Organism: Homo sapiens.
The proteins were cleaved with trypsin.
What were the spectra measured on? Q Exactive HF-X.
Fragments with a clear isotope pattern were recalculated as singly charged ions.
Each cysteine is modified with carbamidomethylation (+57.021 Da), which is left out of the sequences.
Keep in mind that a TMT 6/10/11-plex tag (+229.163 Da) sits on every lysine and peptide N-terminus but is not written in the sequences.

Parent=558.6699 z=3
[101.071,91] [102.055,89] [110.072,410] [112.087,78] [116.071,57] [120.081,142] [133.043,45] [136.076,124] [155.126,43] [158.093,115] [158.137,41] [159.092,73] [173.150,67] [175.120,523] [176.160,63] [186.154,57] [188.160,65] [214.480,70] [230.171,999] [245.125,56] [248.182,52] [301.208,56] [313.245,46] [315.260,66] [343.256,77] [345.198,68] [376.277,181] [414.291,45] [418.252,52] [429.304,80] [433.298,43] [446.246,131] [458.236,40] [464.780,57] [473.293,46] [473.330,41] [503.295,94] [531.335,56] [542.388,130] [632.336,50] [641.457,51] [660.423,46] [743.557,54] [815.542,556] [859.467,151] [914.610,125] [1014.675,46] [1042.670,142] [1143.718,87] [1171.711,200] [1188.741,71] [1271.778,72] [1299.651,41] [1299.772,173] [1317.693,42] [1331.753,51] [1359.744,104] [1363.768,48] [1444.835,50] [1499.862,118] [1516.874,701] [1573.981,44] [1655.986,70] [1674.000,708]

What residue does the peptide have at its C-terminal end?
Arginine, R.

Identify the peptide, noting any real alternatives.
1) LKDVQEQLSR 0.99

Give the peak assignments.
immonium Q	101.071
immonium E	102.055
immonium R-NH3	112.087
y1-NH3	158.093
y1	175.120
cleaved tag	230.171
y2-NH3	245.125
a1	315.260
b1	343.256
y4	503.295
y5	632.336
b3	815.542
y7	859.467
b4	914.610
a5	1014.675
b5	1042.670
a6	1143.718
b6	1171.711
a7	1271.778
b7	1299.772
y9	1331.753
precursor	1674.000

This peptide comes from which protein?
Rho-associated protein kinase 2 (ROCK2, O75116), residues 996 to 1005.

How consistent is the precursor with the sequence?
The m/z calculates to 558.6699, so the error is +0.1 ppm.

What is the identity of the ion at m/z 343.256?
The peak at m/z 343.256 belongs to b1, i.e. the first residue (L), charge 1+.

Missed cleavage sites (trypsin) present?
Missed sites: 1, after K2.